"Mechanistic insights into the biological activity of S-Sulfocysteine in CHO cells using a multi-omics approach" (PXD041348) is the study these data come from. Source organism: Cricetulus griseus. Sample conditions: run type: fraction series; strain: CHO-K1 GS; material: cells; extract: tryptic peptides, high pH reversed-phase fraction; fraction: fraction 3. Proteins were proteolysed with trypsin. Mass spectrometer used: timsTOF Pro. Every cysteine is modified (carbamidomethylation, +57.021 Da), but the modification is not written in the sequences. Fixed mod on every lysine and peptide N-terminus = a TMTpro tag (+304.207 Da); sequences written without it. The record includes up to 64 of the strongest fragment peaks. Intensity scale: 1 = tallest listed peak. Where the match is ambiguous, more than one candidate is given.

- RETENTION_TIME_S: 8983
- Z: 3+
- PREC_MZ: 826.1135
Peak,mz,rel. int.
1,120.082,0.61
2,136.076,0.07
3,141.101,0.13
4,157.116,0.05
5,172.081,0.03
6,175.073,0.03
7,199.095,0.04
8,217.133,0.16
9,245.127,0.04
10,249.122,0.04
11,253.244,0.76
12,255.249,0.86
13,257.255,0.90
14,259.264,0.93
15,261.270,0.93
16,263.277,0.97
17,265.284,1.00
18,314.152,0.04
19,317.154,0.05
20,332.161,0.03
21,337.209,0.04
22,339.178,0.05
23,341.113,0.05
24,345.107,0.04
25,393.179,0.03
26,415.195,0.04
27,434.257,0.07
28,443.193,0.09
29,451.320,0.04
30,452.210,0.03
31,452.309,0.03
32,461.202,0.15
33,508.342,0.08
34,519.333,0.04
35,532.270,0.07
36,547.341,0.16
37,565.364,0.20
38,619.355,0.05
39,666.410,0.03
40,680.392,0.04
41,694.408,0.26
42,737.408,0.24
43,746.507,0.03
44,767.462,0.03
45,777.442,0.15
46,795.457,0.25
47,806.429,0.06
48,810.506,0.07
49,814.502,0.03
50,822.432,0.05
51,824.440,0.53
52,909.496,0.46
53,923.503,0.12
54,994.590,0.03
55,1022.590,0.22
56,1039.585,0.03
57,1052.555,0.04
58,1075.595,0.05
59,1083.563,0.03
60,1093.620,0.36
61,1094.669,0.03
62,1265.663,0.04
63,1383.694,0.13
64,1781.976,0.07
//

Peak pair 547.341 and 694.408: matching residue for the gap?
Between the peaks lies a gap of 147.067, matching phenylalanine (F), for which the residue mass is 147.068.

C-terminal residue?
Lysine, written K.

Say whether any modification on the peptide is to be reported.
No, none.

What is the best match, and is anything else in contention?
EIFTNLAPFSEVSGDGGK
Chance of being right: 99%

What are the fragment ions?
F immonium = 120.082 | y6 = 824.440 | b5 = 909.496 | b7 = 1093.620 | b3 = 694.408 | b4 = 795.457 | y5 = 737.408 | b6 = 1022.590 | y3 = 565.364 | b2 = 547.341 | b4-H2O = 777.442 | PFSE internal = 461.202 | y11 = 1383.694 | y7 = 923.503 | y2 = 508.342 | b1 = 434.257 | y6-H2O = 806.429 | y8 = 1052.555 | y4 = 680.392 | y1 = 451.320 | PFS-H2O internal = 314.152 | a3 = 666.410 | PFS internal = 332.161 | a6 = 994.590 | a4 = 767.462

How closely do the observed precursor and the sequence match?
The expected m/z is 826.1120, making the error +1.8 ppm.